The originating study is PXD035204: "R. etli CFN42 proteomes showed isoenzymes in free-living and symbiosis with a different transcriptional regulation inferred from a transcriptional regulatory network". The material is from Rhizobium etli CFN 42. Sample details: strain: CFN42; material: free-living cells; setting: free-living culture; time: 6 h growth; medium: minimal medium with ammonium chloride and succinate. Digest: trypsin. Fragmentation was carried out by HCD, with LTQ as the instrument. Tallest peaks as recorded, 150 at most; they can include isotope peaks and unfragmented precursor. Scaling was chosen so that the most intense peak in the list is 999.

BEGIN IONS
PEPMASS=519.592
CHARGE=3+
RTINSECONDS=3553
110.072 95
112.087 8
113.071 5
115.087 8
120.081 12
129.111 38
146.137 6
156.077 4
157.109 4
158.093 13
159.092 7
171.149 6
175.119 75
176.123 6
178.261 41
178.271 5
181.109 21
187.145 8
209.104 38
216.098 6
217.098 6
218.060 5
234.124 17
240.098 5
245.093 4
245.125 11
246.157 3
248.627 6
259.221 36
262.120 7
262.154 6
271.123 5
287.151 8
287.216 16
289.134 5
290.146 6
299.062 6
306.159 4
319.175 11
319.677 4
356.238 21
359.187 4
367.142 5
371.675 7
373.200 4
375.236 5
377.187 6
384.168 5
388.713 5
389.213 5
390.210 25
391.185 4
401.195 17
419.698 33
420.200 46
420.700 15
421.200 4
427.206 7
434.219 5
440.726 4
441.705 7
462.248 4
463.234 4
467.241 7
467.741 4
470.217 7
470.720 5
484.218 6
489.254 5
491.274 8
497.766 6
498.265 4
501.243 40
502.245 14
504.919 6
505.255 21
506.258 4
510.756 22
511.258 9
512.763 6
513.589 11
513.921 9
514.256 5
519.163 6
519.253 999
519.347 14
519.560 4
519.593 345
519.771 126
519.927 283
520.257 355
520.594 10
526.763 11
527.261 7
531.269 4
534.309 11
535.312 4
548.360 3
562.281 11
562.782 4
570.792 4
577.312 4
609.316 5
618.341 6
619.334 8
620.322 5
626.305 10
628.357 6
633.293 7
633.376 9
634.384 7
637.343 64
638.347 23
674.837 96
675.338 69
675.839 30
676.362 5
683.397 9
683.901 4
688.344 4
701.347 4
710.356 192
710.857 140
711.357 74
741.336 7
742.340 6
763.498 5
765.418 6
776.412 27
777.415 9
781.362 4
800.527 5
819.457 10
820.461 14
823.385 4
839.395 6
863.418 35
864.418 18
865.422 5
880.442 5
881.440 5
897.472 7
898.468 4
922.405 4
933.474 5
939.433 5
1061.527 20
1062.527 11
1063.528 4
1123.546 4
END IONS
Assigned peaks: 175.119 -> y1, 306.159 -> y2, 434.219 -> y3, 505.255 -> y4, 618.341 -> y5, 776.412 -> y7, 388.713 -> y7++, 1061.527 -> y10, 531.269 -> y10++, 609.316 -> y11++, 674.837 -> y12++, 710.356 -> y13++, 209.104 -> b2, 248.627 -> b4++, 781.362 -> b7, 391.185 -> b7++, 441.705 -> b8++, 939.433 -> b9, 470.217 -> b9++, 526.763 -> b10++, 1123.546 -> b11, 562.281 -> b11++, 626.305 -> b12++, 157.109 -> y1-H2O, 158.093 -> y1-NH3, 289.134 -> y2-NH3, 701.347 -> y13-H2O++, 633.293 -> b6-NH3, 922.405 -> b9-NH3, 181.109 -> a2, 513.589 -> parent-H2O+++, 519.593 -> parent+++, 359.187 -> int(AMR), 110.072 -> H immonium, 112.087 -> R-NH3 immonium, 176.123 -> y1 13C, 470.720 -> b9++ 13C, 506.258 -> y4 13C, 513.921 -> parent-H2O+++ 13C, 514.256 -> parent-H2O+++ 13C2, 519.927 -> parent+++ 13C, 520.257 -> parent+++ 13C2, 520.594 -> parent+++ 13C3, 527.261 -> b10++ 13C, 562.782 -> b11++ 13C, 675.338 -> y12++ 13C, 675.839 -> y12++ 13C2, 710.857 -> y13++ 13C, 711.357 -> y13++ 13C2, 777.415 -> y7 13C, 1062.527 -> y10 13C, 1063.528 -> y10 13C2
Best hit: HAMRPGMTGLAQMR
Confidence: high
Elemental formula: C63H109N23O17S3 | Calculated mass: 1555.7534 Da | Bond coverage: 11 of 13 | Protein: Exopolysaccharide production protein (pssA2, Q2K4Z5) | Species: Rhizobium etli | Order taken from the database: P5-M7